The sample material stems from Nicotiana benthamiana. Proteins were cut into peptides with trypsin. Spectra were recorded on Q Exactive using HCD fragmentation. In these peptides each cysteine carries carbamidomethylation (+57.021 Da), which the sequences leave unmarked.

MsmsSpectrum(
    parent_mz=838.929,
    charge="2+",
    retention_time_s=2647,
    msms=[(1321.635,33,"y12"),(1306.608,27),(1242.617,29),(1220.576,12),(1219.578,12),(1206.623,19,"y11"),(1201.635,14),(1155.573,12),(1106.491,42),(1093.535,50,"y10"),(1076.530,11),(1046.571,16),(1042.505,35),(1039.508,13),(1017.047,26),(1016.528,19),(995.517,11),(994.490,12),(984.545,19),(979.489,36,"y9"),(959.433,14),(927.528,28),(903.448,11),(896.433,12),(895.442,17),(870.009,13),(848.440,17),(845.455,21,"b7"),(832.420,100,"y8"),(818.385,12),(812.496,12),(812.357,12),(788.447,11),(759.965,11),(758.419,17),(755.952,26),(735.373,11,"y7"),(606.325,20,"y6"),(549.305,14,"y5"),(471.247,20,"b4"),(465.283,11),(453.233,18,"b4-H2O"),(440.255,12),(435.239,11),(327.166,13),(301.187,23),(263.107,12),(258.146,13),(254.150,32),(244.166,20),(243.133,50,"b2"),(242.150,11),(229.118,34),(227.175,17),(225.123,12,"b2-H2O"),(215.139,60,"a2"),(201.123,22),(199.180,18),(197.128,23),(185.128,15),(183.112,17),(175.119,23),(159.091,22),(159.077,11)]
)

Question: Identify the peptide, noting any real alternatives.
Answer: ELLDINFPEGPFGTK, 0.99
Probable second peptide in the scan: ISAVSIFFETM[Oxidation]PYR (2+, m/z 838.92): 175.119 y1; 201.123 b2; 435.239 y3; 959.433 y7; 1219.578 y9; 1242.617 b11